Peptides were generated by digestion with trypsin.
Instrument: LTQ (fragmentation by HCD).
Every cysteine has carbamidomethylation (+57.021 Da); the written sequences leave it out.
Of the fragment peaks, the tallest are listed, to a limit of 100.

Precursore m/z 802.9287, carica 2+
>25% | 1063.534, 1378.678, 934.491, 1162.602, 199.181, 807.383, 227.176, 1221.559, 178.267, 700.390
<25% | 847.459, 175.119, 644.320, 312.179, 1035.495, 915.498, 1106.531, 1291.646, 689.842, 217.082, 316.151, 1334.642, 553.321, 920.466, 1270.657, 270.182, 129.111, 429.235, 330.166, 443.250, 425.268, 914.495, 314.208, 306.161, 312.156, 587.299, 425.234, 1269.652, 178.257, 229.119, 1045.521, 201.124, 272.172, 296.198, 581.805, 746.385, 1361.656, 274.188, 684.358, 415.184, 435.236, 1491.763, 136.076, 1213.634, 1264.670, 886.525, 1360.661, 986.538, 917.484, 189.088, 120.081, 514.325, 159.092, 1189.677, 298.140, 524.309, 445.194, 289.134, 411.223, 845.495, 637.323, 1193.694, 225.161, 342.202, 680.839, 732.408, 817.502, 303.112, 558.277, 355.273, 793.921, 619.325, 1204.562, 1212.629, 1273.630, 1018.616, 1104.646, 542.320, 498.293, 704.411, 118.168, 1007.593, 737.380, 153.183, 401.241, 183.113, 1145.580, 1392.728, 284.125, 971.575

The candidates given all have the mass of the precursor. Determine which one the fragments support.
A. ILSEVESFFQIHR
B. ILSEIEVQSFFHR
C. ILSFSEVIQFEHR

Best fit: A
How many b and y ions does each candidate match? 18 for A, 13 for B and 9 for C.

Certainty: 99%
Annotated peaks:
* 175.119 = y1
* 312.179 = y2
* 553.321 = y4
* 700.390 = y5
* 847.459 = y6
* 934.491 = y7
* 1063.534 = y8
* 1162.602 = y9
* 581.805 = y9++
* 1291.646 = y10
* 1378.678 = y11
* 689.842 = y11++
* 1491.763 = y12
* 746.385 = y12++
* 227.176 = b2
* 314.208 = b3
* 443.250 = b4
* 542.320 = b5
* 1045.521 = y8-H2O
* 1145.580 = y9-NH3
* 1273.630 = y10-H2O
* 637.323 = y10-H2O++
* 1360.661 = y11-H2O
* 1361.656 = y11-NH3
* 680.839 = y11-H2O++
* 737.380 = y12-H2O++
* 296.198 = b3-H2O
* 524.309 = b5-H2O
* 199.181 = a2
* 514.325 = a5
* 793.921 = parent-H2O++
* 183.113 = int(LS-H2O)
* 189.088 = int(SE-CO)
* 201.124 = int(LS)
* 217.082 = int(SE)
* 229.119 = int(EV)
* 298.140 = int(SEV-H2O)
* 312.156 = int(LSE-H2O)
* 316.151 = int(SEV)
* 330.166 = int(LSE)
* 429.235 = int(LSEV)
* 445.194 = int(SEVE)
* 120.081 = immonium F
Probably co-isolated: VGILDADIYGPSMPR (2+, m/z 802.41): b3 270.182, y2 272.172, b5 498.293, y5 587.299, y6 644.320, b7 684.358, y7 807.383, y8 920.466, y9 1035.495, y10 1106.531, y11 1221.559, y12 1334.642